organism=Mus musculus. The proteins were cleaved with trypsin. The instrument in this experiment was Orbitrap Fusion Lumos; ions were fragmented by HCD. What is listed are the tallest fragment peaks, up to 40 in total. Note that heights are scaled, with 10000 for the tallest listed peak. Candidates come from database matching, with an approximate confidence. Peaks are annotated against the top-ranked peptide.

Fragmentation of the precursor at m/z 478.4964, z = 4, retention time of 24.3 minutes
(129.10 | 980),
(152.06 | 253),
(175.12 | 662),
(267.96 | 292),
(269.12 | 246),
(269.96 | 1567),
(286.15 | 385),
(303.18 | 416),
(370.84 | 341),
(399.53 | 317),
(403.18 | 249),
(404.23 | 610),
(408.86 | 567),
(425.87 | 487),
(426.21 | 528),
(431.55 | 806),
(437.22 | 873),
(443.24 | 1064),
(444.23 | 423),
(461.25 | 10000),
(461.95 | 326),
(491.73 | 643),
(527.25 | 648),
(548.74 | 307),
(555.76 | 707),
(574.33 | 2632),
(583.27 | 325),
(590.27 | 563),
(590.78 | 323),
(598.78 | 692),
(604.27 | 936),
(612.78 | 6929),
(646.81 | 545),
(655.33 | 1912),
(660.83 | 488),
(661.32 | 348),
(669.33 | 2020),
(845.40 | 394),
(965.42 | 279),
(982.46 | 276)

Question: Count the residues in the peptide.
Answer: Length: 17 residues.

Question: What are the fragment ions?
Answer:
| m/z | ion |
|---|---|
| 461.25 | y4 |
| 612.78 | b11(2+) |
| 574.33 | y5 |
| 669.33 | b12(2+) |
| 443.24 | y4-H2O |
| 604.27 | b11-NH3(2+) |
| 555.76 | b10(2+) |
| 175.12 | y1 |
| 527.25 | b9(2+) |
| 491.73 | b8(2+) |
| 404.23 | y3 |
| 408.86 | b11(3+) |
| 303.18 | y2 |
| 845.40 | b7 |
| 286.15 | y2-NH3 |
| 370.84 | b10(3+) |
| 583.27 | b5 |
| 965.42 | b8-NH3 |
| 982.46 | b8 |

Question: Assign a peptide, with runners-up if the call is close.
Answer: KMEGHYVHAGNILGTQR
Confidence: 99%

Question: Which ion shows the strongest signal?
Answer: The ion at m/z 461.25 is y4, corresponding to the last 4 residues (GTQR), charge 1+.